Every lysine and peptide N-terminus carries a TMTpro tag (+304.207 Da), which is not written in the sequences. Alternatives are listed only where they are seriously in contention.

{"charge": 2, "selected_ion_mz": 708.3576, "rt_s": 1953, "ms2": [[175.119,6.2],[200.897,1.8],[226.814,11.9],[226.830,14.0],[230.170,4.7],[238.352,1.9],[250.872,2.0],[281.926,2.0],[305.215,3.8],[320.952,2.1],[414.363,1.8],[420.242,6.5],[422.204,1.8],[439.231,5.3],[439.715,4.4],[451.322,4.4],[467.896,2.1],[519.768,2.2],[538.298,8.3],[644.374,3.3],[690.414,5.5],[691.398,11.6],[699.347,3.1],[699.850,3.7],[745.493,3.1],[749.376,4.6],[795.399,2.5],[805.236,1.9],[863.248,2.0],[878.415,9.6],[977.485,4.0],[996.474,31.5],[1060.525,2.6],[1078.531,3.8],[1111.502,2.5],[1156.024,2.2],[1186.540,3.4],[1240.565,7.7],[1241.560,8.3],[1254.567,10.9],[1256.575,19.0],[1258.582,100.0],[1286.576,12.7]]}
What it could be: {"DSNQEVTYR": 0.99}
Chemical formula: C53[13C]7H95N15[15N]2O22
Backbone bonds with an ion: 7 of 8
Protein match: GmrSD restriction endonucleases C-terminal domain-containing protein (Bd1794, Q6MM50)
Protein positions: 128-136
Order not shown by the fragments: S2-N3
Annotation: 996.474 [y_8] | 878.415 [b_5] | 538.298 [y_4] | 420.242 [b_1] | 175.119 [y_1] | 439.231 [y_3] | 749.376 [b_4] | 977.485 [b_6] | 1078.531 [b_7] | 305.215 [intact tag] | 699.850 [precursor-NH3 2+] | 699.347 [precursor-H2O 2+] | 1060.525 [b_7-H2O] | 795.399 [y_6] | 422.204 [y_3-NH3]

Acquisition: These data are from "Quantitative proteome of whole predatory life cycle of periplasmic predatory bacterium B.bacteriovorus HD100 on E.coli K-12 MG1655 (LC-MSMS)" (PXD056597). Source organism: Bdellovibrio bacteriovorus HD100. Sample details: strain: HD100 and K-12 MG1655; material: cell pellet; genotype: wild type; medium: Ca/HEPES buffer. Protease for the digest: trypsin. Instrument | Orbitrap Fusion Lumos.